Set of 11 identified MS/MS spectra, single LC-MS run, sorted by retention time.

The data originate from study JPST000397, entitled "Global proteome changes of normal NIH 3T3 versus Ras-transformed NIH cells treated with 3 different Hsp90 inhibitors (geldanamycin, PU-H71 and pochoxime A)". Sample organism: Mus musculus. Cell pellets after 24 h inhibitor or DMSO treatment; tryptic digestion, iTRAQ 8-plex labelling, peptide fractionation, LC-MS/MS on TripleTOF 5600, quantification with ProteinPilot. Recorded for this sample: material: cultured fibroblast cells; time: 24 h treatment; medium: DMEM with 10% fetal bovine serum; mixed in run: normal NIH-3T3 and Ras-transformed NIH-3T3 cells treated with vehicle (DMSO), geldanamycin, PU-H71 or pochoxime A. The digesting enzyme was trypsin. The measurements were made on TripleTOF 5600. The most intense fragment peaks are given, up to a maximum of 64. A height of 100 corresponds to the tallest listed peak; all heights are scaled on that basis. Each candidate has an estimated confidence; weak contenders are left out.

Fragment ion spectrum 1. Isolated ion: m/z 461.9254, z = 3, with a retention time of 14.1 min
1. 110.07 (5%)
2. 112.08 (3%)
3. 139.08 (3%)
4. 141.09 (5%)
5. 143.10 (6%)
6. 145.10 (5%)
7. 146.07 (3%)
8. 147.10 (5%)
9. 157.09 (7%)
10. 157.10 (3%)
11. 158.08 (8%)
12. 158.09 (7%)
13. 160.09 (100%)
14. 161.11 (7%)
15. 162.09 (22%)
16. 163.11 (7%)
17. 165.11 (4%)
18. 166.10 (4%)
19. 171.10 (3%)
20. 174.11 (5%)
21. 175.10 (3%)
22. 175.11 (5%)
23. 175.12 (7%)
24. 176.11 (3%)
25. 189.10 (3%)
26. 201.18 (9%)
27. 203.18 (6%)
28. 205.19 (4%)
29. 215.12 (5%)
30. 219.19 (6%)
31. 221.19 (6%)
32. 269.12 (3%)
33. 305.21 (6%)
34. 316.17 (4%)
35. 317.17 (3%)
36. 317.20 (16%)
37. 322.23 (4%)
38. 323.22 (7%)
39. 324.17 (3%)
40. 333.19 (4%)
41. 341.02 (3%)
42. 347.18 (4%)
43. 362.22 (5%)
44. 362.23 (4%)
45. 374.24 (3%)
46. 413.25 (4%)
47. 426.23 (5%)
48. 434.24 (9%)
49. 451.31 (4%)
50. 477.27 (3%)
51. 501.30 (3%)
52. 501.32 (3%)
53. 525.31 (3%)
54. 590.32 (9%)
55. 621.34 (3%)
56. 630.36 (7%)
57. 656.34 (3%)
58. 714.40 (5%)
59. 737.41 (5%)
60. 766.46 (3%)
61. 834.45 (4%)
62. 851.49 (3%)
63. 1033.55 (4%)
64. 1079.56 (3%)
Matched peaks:
y1	175.12
y3	333.19
y4	434.24
y6	590.32
b1	362.23
b5++	426.23
y1-NH3	158.09
b2-NH3	501.30
b3-NH3	630.36
b5-NH3	834.45
b7-H2O	1033.55
Hits:
1. [iTRAQ8plex]-GREFGVTTGR (prob. 0.90)

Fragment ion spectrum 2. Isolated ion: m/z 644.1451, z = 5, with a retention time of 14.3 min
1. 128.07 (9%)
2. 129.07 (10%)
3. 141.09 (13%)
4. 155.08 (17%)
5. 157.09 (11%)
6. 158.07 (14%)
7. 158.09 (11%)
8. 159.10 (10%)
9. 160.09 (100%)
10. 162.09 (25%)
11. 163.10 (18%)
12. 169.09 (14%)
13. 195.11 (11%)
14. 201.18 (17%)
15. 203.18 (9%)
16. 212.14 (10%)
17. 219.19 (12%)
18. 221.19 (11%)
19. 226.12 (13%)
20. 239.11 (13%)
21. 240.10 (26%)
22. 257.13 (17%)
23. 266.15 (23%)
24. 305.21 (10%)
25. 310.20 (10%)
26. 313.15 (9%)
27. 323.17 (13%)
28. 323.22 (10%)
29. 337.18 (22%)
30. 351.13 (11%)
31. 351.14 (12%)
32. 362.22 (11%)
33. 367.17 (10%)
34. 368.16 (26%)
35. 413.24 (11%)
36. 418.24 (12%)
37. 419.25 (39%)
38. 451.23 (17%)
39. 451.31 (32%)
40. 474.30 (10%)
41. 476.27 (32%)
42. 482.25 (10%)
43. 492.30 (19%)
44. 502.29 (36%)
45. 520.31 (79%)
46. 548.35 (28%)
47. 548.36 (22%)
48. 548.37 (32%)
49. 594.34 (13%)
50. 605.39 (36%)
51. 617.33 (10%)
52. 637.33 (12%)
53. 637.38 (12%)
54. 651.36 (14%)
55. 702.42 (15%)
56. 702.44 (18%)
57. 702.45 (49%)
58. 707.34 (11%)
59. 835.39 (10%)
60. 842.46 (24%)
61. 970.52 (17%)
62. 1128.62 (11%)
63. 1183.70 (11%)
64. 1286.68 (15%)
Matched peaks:
y1	451.31
y2	548.37
y3	605.39
y4	702.45
b2	419.25
b3	520.31
b6	842.46
b7	970.52
b3-H2O	502.29
a3	492.30
internal-PPA	266.15
internal-PGAS	313.15
internal-PPQ	323.17
internal-PPAA	337.18
internal-PPQQ	451.23
internal-PPQQQQ	707.34
whole tag	305.21
Hits:
1. [iTRAQ8plex]-GGTPPQQQQQQQQQPGASPPAAPGPK[iTRAQ8plex] (prob. 0.90)

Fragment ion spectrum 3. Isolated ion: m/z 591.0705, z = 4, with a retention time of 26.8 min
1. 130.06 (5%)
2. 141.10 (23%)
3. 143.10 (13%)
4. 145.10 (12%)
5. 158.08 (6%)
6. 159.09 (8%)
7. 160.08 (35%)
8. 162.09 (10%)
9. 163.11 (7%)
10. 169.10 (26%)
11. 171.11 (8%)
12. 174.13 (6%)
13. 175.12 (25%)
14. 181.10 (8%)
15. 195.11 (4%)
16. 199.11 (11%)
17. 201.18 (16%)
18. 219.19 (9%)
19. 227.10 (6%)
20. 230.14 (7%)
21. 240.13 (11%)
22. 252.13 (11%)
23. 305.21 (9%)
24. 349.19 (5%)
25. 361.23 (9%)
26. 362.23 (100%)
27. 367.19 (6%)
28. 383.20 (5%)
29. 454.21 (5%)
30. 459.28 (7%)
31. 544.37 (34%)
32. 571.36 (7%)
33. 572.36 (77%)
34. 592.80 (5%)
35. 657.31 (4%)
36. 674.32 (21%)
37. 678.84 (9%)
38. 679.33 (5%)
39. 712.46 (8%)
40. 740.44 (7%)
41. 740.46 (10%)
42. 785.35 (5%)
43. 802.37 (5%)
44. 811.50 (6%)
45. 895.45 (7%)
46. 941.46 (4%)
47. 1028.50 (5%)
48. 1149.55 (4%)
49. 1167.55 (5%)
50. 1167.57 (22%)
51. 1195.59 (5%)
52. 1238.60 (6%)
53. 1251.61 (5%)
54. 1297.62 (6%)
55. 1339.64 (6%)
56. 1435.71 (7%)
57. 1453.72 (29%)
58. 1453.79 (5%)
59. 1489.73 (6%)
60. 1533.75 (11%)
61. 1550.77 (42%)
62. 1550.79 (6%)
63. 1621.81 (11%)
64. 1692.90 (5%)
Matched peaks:
y1	175.12
y5	674.32
y6	802.37
y9++	592.80
y11++	678.84
y12	1453.72
y13	1550.77
y14	1621.81
y16++	895.45
b1	362.23
b2	459.28
b3	572.36
b5	740.46
b6	811.50
y5-NH3	657.31
y6-NH3	785.35
y7-NH3	941.46
y9-NH3	1167.55
y10-NH3	1238.60
y11-NH3	1339.64
y12-H2O	1435.71
y13-NH3	1533.75
a3	544.37
internal-PA-CO	141.10
internal-PA	169.10
internal-PT-CO	171.11
internal-PT-H2O	181.10
internal-PP	195.11
internal-PT	199.11
internal-PE	227.10
internal-PAA	240.13
internal-PER	383.20
Hits:
1. [iTRAQ8plex]-GPLPAAPPTAPERQPSWER (prob. 0.99)

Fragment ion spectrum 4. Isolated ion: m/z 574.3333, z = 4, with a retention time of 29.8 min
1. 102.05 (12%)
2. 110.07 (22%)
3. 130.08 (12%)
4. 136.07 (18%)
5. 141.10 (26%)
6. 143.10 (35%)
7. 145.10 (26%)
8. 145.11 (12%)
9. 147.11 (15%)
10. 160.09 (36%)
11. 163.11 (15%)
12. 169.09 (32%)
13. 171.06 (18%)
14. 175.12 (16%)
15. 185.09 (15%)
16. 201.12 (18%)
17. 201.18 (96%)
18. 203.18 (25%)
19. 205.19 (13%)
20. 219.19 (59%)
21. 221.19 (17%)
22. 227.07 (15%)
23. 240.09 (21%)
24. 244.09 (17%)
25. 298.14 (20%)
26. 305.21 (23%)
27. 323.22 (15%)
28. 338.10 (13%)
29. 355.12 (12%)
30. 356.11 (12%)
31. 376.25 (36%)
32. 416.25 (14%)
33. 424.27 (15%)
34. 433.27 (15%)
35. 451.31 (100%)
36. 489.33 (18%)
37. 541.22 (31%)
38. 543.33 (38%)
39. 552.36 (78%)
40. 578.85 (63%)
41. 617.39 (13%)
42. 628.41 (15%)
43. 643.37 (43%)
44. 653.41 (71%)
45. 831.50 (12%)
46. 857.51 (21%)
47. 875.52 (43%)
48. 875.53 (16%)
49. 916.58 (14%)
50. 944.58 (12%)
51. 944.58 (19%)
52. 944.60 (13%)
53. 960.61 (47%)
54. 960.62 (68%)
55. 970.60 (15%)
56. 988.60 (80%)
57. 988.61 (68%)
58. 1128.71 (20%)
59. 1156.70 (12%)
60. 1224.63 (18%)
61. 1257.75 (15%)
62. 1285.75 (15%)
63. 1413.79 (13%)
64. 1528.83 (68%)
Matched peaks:
y1	451.31
y2	552.36
y3	653.41
b1	376.25
b2	489.33
b3++	323.22
b5	875.52
b6	988.61
b7++	543.33
b8	1156.70
b8++	578.85
b9	1285.75
b9++	643.37
b10	1413.79
b11	1528.83
b3-NH3	628.41
b5-H2O	857.51
b6-H2O	970.60
a6	960.62
a8	1128.71
a9	1257.75
internal-QD	244.09
internal-PAEQD	541.22
whole tag	305.21
Hits:
1. [iTRAQ8plex]-ALRETLPAEQDLTTK[iTRAQ8plex] (prob. 0.99)

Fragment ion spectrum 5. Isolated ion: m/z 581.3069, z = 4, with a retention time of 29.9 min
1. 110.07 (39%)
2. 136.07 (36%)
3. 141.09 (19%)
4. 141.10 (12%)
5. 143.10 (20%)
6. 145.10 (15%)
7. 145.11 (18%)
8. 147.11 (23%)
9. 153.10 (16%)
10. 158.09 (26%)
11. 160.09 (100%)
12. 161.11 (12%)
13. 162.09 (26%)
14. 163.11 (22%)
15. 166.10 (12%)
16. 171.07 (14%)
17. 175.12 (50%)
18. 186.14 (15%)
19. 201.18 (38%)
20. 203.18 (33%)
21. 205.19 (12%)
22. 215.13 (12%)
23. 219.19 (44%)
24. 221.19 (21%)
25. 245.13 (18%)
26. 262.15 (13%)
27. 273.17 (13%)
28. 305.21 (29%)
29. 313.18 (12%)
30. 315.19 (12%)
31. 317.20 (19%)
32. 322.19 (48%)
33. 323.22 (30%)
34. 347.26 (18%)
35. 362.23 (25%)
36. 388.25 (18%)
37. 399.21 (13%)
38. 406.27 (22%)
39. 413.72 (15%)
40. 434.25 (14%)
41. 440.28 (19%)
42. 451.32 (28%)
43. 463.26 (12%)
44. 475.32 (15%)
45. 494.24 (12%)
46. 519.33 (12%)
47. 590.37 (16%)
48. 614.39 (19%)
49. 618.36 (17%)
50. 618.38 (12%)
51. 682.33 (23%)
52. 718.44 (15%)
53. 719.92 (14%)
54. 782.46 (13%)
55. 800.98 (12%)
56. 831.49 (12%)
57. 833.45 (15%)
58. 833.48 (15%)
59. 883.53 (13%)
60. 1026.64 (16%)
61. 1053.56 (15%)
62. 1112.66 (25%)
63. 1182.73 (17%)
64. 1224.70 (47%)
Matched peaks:
y1	175.12
y2	322.19
y4	494.24
y6	682.33
b6	1224.70
whole tag	305.21
Hits:
1. [iTRAQ8plex]-K[iTRAQ8plex]SLGDDISSETSGDFR (prob. 0.90)

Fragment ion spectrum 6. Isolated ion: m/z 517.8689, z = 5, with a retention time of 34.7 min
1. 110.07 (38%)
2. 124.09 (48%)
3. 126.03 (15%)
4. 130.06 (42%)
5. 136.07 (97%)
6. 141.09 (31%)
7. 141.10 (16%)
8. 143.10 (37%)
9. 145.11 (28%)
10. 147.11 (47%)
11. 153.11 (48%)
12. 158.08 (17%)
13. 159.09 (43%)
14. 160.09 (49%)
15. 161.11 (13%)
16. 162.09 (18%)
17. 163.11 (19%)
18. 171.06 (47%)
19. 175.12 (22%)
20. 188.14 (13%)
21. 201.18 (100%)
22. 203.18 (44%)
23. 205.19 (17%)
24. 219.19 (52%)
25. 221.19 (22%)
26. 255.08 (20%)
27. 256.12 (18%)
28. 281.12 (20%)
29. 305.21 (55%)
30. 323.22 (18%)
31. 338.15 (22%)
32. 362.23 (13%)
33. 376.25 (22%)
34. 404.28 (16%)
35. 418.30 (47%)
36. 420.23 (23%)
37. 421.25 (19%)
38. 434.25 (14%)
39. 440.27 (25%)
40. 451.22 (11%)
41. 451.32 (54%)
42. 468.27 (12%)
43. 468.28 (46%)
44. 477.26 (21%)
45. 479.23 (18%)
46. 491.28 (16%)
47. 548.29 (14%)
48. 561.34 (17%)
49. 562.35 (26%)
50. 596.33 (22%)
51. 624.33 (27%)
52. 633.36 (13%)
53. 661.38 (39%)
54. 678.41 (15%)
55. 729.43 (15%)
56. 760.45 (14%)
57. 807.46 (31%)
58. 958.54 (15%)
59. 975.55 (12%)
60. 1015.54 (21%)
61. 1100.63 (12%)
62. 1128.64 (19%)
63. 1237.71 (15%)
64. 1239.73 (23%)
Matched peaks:
y1	451.32
y5++	479.23
b1	468.28
b3	678.41
b4	807.46
y2-H2O	562.35
a1	440.27
imm(H)	110.07
imm(Y)	136.07
imm(W)	159.09
whole tag	305.21
Hits:
1. [iTRAQ8plex]-YPIEHGIITNWDDM[Oxidation]EK[iTRAQ8plex] (prob. 0.90)

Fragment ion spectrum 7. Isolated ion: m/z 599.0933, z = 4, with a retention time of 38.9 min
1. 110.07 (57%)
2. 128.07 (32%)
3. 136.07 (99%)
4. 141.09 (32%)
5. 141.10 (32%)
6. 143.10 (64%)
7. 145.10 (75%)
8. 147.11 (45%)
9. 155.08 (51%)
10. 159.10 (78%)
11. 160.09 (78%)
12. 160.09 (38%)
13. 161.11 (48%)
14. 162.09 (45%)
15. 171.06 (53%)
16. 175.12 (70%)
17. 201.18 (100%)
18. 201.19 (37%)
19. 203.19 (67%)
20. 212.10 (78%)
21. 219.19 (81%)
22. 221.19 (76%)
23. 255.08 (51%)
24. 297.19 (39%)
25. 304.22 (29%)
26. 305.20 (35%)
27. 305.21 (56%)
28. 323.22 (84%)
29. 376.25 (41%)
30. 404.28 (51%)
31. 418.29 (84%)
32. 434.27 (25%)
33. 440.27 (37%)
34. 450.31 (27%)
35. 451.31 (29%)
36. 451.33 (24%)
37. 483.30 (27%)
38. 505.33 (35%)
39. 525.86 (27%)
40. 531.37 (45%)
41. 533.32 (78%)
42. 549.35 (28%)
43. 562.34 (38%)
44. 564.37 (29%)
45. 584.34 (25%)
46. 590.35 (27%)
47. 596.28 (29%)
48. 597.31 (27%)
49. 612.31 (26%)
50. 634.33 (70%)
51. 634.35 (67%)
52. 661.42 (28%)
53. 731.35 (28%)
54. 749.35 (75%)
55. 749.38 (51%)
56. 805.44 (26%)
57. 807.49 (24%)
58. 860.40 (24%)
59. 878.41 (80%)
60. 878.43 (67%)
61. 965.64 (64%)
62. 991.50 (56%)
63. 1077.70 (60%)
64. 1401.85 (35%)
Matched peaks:
y1	175.12
y5	634.33
y6	749.35
y7	878.41
y8	991.50
b1	404.28
b2	533.32
b3	965.64
y6-H2O	731.35
y7-H2O	860.40
a2	505.33
internal-PGG	212.10
whole tag	305.21
Hits:
1. [iTRAQ8plex]-VEK[iTRAQ8plex]IPGGIIEDSC[Carbamidomethyl]VLR (prob. 0.99)

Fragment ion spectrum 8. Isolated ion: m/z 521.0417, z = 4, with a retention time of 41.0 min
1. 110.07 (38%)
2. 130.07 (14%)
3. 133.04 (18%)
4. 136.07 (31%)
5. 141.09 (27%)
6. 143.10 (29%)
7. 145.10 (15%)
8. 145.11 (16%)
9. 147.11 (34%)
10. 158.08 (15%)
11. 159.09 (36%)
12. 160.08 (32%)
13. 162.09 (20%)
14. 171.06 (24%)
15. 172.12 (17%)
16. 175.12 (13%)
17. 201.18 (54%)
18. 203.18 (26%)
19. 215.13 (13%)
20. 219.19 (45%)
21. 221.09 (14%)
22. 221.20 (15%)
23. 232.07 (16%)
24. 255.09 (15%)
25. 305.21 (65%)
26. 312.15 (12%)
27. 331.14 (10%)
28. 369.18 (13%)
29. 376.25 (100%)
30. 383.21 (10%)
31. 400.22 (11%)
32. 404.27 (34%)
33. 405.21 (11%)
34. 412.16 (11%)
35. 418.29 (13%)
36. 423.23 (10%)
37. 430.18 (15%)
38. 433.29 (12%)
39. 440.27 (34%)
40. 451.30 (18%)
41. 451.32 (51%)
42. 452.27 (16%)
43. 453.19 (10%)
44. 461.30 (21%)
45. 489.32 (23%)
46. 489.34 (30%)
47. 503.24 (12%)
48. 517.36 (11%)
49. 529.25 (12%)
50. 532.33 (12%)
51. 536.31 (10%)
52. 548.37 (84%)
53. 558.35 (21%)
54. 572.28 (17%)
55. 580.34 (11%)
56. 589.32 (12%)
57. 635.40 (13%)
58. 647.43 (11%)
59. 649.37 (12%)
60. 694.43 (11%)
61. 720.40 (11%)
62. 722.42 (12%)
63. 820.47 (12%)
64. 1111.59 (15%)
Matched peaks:
y1	451.32
y2	548.37
y3	647.43
b1	376.25
b2	489.34
b3	649.37
b4	720.40
b7	1111.59
internal-WVP	383.21
internal-YEH	430.18
internal-EHW	453.19
imm(H)	110.07
imm(W)	159.09
Hits:
1. [iTRAQ8plex]-ALC[Carbamidomethyl]AVYEHWVPK[iTRAQ8plex] (prob. 0.99)

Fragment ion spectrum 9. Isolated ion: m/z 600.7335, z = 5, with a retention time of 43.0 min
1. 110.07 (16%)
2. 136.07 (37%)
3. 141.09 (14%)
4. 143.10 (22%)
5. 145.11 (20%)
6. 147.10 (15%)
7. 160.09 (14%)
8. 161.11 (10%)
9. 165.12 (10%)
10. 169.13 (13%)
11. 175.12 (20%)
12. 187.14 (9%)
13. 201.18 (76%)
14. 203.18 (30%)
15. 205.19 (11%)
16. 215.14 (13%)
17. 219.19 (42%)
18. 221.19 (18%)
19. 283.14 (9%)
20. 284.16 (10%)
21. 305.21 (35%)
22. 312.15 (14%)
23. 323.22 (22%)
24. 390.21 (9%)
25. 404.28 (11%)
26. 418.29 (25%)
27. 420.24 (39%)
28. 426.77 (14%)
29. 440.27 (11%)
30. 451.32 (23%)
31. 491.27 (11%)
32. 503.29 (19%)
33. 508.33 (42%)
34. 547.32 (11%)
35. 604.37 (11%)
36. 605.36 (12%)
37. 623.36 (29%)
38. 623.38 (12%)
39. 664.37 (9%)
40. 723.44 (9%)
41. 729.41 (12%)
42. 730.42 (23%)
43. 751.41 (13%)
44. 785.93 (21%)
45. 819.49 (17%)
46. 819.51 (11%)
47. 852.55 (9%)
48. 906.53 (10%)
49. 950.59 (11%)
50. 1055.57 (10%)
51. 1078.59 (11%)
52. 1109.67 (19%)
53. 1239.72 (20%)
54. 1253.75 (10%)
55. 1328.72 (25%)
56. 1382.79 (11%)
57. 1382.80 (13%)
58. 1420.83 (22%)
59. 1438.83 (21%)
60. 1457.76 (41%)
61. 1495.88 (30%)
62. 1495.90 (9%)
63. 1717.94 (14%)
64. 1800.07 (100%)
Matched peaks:
y1	451.32
y2	508.33
b1	420.24
b2	852.55
b2++	426.77
b6	1328.72
b7	1457.76
b8++	785.93
b9	1717.94
y3-H2O	604.37
y3-NH3	605.36
internal-SPV	284.16
imm(Y)	136.07
whole tag	305.21
Hits:
1. [iTRAQ8plex]-DK[iTRAQ8plex]PTYDEIFYTLSPVNGK[iTRAQ8plex] (prob. 0.90)

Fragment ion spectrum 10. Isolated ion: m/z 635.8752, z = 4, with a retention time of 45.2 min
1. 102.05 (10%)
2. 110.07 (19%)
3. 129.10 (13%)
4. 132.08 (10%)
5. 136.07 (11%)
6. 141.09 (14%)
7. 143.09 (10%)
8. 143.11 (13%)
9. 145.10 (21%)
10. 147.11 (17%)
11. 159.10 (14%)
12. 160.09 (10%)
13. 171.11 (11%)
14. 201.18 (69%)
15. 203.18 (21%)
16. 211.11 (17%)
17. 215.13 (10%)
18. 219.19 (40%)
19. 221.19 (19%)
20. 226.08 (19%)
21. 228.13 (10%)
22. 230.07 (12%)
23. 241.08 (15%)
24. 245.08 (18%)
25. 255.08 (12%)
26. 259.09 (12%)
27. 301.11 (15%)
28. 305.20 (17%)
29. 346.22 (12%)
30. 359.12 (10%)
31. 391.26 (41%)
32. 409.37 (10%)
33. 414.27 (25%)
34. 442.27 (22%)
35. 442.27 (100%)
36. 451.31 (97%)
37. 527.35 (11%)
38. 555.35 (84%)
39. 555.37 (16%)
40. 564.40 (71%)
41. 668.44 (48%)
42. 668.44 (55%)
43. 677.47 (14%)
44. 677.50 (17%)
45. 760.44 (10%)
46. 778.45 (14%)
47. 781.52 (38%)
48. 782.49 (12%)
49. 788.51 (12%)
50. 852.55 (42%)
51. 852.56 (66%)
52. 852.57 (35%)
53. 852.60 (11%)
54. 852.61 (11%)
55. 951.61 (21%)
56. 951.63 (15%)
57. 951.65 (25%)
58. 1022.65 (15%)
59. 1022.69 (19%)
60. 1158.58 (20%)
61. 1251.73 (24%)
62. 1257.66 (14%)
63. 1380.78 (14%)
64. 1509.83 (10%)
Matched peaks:
y1	451.31
y2	564.40
b1	442.27
b2	555.35
b3	668.44
b4	781.52
b4++	391.26
b5	852.56
b6	951.63
b7	1022.65
b9	1251.73
y4-NH3	788.51
a1	414.27
a2	527.35
internal-AV	171.11
internal-LN	228.13
internal-ND	230.07
internal-AND	301.11
imm(E)	102.05
imm(H)	110.07
Hits:
1. [iTRAQ8plex]-HILLAVANDQELNQLLK[iTRAQ8plex] (prob. 0.90)

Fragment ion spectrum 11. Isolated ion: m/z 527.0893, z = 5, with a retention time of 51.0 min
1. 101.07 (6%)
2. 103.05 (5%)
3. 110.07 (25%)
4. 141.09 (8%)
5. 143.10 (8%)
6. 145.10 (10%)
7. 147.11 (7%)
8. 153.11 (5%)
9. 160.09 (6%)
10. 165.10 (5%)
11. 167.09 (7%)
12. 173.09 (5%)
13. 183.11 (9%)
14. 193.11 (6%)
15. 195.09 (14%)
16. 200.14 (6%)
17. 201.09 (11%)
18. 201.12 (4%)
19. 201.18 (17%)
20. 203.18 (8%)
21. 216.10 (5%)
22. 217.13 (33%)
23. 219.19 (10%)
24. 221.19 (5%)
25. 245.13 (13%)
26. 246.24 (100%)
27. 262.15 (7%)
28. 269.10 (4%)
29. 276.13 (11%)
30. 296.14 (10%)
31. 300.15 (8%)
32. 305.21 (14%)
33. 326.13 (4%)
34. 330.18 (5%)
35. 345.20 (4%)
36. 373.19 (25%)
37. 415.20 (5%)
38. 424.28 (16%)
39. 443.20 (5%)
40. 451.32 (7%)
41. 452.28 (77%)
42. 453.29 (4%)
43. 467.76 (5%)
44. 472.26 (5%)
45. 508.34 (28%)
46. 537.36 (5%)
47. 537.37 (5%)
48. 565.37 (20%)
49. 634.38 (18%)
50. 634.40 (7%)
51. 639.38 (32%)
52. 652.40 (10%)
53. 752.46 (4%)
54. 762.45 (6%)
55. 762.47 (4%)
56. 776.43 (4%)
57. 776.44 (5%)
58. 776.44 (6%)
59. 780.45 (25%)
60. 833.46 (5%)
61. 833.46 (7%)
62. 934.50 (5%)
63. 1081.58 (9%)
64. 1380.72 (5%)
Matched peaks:
y1	451.32
y2	508.34
y3	639.38
y4	776.44
y5	833.46
y6	934.50
y6++	467.76
y7	1081.58
y10	1380.72
b1	452.28
b2	565.37
b3	652.40
b4	780.45
b3-H2O	634.38
b4-H2O	762.45
a1	424.28
a2	537.37
a4	752.46
internal-TGH	296.14
internal-VAE	300.15
internal-GHM	326.13
internal-QPF	373.19
internal-PFQV	472.26
imm(Q)	101.07
imm(H)	110.07
whole tag	305.21
Hits:
1. [iTRAQ8plex]-FLSQPFQVAEVFTGHMGK[iTRAQ8plex] (prob. 0.99)